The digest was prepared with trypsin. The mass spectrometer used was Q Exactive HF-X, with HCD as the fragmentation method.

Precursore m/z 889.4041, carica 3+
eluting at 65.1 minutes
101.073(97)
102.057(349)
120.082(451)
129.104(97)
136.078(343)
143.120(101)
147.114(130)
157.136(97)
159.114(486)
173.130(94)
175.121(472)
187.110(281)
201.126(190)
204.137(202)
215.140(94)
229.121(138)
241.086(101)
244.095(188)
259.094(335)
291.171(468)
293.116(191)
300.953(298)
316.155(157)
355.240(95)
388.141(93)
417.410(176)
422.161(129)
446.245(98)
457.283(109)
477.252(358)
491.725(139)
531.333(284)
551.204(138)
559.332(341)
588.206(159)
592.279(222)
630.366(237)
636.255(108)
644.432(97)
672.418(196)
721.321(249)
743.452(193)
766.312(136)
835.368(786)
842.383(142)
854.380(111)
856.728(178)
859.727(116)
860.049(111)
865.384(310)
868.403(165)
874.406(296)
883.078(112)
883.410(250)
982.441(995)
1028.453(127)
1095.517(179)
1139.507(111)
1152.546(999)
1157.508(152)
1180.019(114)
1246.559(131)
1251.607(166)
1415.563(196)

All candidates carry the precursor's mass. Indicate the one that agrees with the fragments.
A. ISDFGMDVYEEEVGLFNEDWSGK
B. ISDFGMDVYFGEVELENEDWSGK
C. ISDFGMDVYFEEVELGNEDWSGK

Best fit: A
Totals of matched b and y ions: 18 for A, 12 for B and 12 for C.

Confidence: 99%
Peak labels: {"y(1)": 147.114, "y(2)": 204.137, "y(3)": 291.171, "y(4)": 477.252, "y(5)": 592.279, "y(6)": 721.321, "y(7)": 835.368, "y(8)": 982.441, "y(8)++": 491.725, "y(9)": 1095.517, "y(10)": 1152.546, "y(11)": 1251.607, "b(2)": 201.126, "b(3)": 316.155, "b(7)": 766.312, "b(8)": 865.384, "b(9)": 1028.453, "b(10)": 1157.508, "b(12)": 1415.563, "y(1)-H2O": 129.104, "y(2)-NH3": 187.110, "a(2)": 173.130, "precursor-H2O+++": 883.410, "internal EV": 229.121, "internal EE-H2O": 241.086, "internal NE": 244.095, "internal EE": 259.094, "internal YE": 293.116, "internal EEE": 388.141, "internal YEE": 422.161, "internal YEEE": 551.204, "imm(E)": 102.057, "imm(F)": 120.082, "imm(Y)": 136.078}